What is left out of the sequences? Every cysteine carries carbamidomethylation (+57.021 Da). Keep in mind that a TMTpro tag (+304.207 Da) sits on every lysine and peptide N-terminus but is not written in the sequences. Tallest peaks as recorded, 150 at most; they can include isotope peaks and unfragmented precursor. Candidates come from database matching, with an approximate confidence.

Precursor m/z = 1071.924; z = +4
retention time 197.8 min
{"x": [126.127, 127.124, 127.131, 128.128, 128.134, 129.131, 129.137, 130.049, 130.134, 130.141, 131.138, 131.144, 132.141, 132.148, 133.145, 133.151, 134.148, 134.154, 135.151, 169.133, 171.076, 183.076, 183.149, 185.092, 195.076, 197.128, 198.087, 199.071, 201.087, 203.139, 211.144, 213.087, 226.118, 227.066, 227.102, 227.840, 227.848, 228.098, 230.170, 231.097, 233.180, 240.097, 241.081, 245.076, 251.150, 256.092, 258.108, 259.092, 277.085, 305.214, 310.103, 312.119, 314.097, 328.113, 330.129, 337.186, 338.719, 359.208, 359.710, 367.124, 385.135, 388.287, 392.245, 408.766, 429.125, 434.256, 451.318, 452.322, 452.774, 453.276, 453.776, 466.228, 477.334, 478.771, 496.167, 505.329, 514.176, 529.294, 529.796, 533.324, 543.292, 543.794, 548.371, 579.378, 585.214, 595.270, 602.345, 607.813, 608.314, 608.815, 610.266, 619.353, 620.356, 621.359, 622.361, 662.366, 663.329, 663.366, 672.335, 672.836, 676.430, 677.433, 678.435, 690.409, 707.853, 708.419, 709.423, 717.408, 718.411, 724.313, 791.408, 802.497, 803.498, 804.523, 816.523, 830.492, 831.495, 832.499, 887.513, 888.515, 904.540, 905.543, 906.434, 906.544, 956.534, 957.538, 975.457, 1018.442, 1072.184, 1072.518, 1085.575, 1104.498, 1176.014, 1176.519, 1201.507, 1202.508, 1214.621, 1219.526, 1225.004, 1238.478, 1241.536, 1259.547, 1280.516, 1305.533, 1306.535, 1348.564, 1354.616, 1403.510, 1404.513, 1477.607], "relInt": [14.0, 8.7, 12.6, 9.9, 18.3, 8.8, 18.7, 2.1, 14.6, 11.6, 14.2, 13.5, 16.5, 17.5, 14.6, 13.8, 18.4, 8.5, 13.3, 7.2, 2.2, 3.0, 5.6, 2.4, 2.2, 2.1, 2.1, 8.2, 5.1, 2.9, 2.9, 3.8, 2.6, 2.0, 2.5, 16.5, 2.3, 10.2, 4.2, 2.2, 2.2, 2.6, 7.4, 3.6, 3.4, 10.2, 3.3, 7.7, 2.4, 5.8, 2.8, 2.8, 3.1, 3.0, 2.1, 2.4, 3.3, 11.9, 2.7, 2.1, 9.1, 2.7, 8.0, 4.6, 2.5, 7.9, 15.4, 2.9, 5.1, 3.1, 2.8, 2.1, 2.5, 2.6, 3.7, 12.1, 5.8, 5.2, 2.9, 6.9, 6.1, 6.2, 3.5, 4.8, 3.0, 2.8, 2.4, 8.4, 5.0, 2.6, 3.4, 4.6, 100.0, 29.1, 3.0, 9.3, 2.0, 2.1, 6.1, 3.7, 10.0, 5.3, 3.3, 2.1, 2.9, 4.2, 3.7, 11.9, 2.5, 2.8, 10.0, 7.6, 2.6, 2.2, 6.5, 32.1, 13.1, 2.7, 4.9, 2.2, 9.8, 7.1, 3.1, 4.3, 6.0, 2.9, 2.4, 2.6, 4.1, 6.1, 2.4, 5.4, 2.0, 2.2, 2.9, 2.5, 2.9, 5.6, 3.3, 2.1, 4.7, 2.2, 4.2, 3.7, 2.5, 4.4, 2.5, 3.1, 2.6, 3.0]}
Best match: SLDPLGS[+79.9663]EEEAEAS[+79.9663]EDDS[+79.9663]LHLLGGGGRDS[+79.9663]EEEM[+15.9949]LA (probable)
Modifications: phosphorylation on S7, phosphorylation on S14, phosphorylation on S18, phosphorylation on S29 and oxidation on M33 | Calculated monoisotopic mass: 4283.6629 Da | Share of listed intensity explained: 53% | Bonds covered: 8 of 34 | Species: Homo sapiens
Fragment annotation: 126.127 -> tag reporter, 127.124 -> tag reporter, 127.131 -> tag reporter, 128.128 -> tag reporter, 128.134 -> tag reporter, 129.131 -> tag reporter, 129.137 -> tag reporter, 130.134 -> tag reporter, 130.141 -> tag reporter, 131.138 -> tag reporter, 131.144 -> tag reporter, 132.141 -> tag reporter, 132.148 -> tag reporter, 133.145 -> tag reporter, 133.151 -> tag reporter, 134.148 -> tag reporter, 134.154 -> tag reporter, 135.151 -> tag reporter, 203.139 -> y2, 305.214 -> whole tag, 312.119 -> int EEA-H2O, 330.129 -> int EEA, 392.245 -> b1, 477.334 -> a2, 505.329 -> b2, 602.345 -> b3-H2O, 620.356 -> b3, 621.359 -> b3 M+1, 622.361 -> b3 M+2, 717.408 -> b4, 718.411 -> b4 M+1, 802.497 -> a5, 803.498 -> a5 M+1, 830.492 -> b5, 831.495 -> b5 M+1, 832.499 -> b5 M+2, 887.513 -> b6, 888.515 -> b6 M+1, 956.534 -> b7-H3PO4, 957.538 -> b7-H3PO4 M+1, 1085.575 -> b8-H3PO4, 1214.621 -> b9-H3PO4, 1305.533 -> y13-H3PO4, 1306.535 -> y13-H3PO4 M+1, 1403.510 -> y13, 1404.513 -> y13 M+1

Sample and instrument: The material is from Homo sapiens. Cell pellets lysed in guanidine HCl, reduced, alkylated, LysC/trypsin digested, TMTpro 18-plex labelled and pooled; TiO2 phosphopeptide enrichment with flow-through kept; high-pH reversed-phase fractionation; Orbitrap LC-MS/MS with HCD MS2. Sample conditions: method: TMTpro 18-plex, Orbitrap HCD MS2. Digestion was done with trypsin. Fragmentation by HCD.